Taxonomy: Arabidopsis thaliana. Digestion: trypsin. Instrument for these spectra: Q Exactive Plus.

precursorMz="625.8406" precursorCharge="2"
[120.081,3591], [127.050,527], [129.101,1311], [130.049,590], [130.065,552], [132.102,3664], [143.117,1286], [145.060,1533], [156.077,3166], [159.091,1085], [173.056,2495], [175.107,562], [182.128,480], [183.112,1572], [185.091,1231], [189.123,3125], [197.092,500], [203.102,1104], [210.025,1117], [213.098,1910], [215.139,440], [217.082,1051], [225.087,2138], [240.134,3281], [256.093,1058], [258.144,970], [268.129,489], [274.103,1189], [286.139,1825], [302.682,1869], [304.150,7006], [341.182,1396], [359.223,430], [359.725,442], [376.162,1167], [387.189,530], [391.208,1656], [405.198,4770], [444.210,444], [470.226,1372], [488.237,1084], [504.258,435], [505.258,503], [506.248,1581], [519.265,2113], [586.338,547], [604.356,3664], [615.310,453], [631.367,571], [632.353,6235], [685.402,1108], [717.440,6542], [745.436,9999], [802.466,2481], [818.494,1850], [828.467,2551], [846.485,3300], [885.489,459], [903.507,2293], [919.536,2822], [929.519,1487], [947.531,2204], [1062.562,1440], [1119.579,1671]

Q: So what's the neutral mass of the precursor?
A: Neutral mass: 1249.667 Da; formula: (m/z − 1.00728) × 2.

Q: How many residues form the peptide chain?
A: Residues: 11.

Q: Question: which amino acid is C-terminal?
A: Residue: leucine or isoleucine (L/I).

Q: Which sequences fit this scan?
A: FSRQIITTN[+0.9840]GL, 0.99

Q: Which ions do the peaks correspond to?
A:
* 120.081 = Imm-F
* 132.102 = y1
* 145.060 = internal-N[+0.9840]G-CO
* 173.056 = internal-N[+0.9840]G
* 175.107 = internal-TT-CO
* 185.091 = internal-TT-H2O
* 189.123 = y2
* 203.102 = internal-TT
* 215.139 = internal-IT
* 217.082 = internal-TN[+0.9840]
* 256.093 = internal-TN[+0.9840]G-H2O
* 274.103 = internal-TN[+0.9840]G
* 286.139 = y3-H2O
* 304.150 = y3
* 387.189 = y4-H2O
* 391.208 = b3
* 405.198 = y4
* 488.237 = y5-H2O
* 506.248 = y5
* 519.265 = b4
* 604.356 = a5
* 632.353 = b5
* 717.440 = a6
* 745.436 = b6
* 818.494 = a7
* 828.467 = b7-H2O
* 846.485 = b7
* 919.536 = a8
* 929.519 = b8-H2O
* 947.531 = b8
* 1062.562 = b9
* 1119.579 = b10

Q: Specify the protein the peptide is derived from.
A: Protein TRANSPORT INHIBITOR RESPONSE 1 (TIR1, Q570C0), residues 584 to 594.

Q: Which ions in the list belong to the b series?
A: b3, b4, b5, b6, b7, b8, b9 and b10.